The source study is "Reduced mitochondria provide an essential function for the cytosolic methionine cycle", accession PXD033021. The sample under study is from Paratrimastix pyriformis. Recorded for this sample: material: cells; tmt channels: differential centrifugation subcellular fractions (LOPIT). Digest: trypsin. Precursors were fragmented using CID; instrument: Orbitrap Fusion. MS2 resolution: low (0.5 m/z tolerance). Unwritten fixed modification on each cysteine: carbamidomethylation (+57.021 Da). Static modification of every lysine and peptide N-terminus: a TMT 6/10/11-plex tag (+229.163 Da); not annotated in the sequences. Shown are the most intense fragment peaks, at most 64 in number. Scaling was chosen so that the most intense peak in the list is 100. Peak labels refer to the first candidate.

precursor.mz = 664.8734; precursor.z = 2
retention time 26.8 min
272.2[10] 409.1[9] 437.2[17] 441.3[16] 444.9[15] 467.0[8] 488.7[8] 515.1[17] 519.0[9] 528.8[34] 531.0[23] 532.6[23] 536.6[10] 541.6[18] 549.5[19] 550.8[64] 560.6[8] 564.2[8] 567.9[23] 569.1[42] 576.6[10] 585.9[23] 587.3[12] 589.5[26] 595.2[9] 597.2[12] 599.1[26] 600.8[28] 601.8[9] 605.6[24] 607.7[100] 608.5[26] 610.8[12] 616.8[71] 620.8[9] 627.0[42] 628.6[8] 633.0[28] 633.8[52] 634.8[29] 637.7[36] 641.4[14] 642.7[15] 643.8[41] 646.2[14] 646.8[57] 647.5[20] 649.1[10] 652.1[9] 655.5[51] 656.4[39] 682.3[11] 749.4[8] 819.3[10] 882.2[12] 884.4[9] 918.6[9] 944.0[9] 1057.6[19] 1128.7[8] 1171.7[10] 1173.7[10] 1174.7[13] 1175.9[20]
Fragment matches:
ion	m/z
y2 +PR	272.2
y3 +H	409.1
y5 +HT	647.5
y7(2+) +QL	444.9
b2 +PN	441.3
b3 +Q	569.1
b4 +L	682.3
b5 +H	819.3
b7 +TH	1057.6
precursor-H2O(2+)	655.5
What it could be:
1. PNQLHTHPR - 95%
Modifications: only the fixed ones
Molecular formula: C55[13C]4H94N19[15N]O15
Monoisotopic mass: 1327.7312 Da
Mass error: +0.8 ppm
Matched intensity: 15%
Bond coverage: 6 of 8
Protein: Importin subunit alpha-2 (PAPYR_2964, A0ABQ8UQL1)
Protein's organism: Paratrimastix pyriformis
Neutral mass: 1327.732 Da